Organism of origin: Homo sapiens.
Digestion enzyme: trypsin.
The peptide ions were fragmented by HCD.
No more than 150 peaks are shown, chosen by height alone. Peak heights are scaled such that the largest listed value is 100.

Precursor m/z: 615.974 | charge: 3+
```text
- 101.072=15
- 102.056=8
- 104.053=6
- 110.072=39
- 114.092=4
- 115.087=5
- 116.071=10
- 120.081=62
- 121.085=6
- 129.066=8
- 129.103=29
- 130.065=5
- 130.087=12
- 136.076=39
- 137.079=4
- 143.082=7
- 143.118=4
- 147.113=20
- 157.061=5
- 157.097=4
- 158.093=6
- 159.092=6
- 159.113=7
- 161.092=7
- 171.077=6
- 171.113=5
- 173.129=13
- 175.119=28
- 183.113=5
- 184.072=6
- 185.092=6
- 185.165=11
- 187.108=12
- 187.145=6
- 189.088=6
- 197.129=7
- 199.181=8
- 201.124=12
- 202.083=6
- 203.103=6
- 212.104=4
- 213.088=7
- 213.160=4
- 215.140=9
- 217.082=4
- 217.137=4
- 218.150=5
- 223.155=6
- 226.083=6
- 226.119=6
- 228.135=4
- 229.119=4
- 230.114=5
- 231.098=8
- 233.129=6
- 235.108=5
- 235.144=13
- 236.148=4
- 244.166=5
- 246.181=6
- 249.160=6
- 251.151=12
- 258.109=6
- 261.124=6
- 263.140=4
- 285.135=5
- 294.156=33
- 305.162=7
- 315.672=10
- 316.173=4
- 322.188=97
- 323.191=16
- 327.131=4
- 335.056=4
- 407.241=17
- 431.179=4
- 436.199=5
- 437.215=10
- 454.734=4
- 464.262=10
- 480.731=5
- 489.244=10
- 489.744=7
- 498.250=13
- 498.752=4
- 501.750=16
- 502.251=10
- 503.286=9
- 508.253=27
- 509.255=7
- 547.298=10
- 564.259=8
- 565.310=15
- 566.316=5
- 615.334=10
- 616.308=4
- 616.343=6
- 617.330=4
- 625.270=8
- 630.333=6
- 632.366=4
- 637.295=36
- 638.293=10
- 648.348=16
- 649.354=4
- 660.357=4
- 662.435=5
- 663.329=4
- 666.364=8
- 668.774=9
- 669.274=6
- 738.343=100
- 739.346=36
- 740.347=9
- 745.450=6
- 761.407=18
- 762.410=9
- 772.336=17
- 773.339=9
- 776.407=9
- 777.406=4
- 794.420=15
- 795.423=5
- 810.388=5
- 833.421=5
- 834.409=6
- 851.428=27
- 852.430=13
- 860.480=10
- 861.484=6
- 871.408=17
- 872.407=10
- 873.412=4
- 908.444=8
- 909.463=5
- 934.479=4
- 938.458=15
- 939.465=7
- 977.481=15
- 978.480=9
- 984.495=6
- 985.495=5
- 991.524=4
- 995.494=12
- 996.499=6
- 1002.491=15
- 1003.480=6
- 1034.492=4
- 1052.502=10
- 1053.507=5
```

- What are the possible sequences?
  (+43.01)-LHLGTTQNSLTEADFR [almost certain]

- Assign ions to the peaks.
  Q immonium (101.072) | E immonium (102.056) | H immonium (110.072) | F immonium (120.081) | F immonium isotope (121.085) | a1 (129.103) | internal LG-CO (143.118) | b1 (157.097) | y1-NH3 (158.093) | internal LG (171.113) | internal SL-CO (173.129) | y1 (175.119) | internal SL-H2O (183.113) | internal NS-H2O (184.072) | internal TT-H2O (185.092) | internal LT-CO (187.145) | internal LT-H2O (197.129) | internal SL (201.124) | internal NS (202.083) | internal TT (203.103) | internal TQ-H2O (212.104) | internal TE-H2O (213.088) | internal LT (215.140) | internal HL-CO (223.155) | internal TQ (230.114) | internal TE (231.098) | internal HL (251.151) | b2 (294.156) | y2-NH3 (305.162) | y2 (322.188) | y2 isotope (323.191) | b3 (407.241) | y3 (437.215) | b8++ (454.734) | b4 (464.262) | b9-H2O++ (489.244) | b9-H2O++ isotope (489.744) | b9++ (498.250) | b9++ isotope (498.752) | y4 (508.253) | y4 isotope (509.255) | b5-H2O (547.298) | b5 (565.310) | b5 isotope (566.316) | y5 (637.295) | y5 isotope (638.293) | b6-H2O (648.348) | b6-H2O isotope (649.354) | b6 (666.364) | y6 (738.343) | y6 isotope (739.346) | y6 2nd isotope (740.347) | b7-H2O (776.407) | b7-H2O isotope (777.406) | b7 (794.420) | b7 isotope (795.423) | y7-H2O (833.421) | y7 (851.428) | y7 isotope (852.430) | y8 (938.458) | y8 isotope (939.465) | b9-H2O (977.481) | b9-H2O isotope (978.480) | b9 (995.494) | b9 isotope (996.499) | y9-H2O (1034.492) | y9 (1052.502) | y9 isotope (1053.507)

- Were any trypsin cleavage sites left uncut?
  Zero.

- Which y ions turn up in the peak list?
  y1, y2, y3, y4, y5, y6, y7, y8 and y9.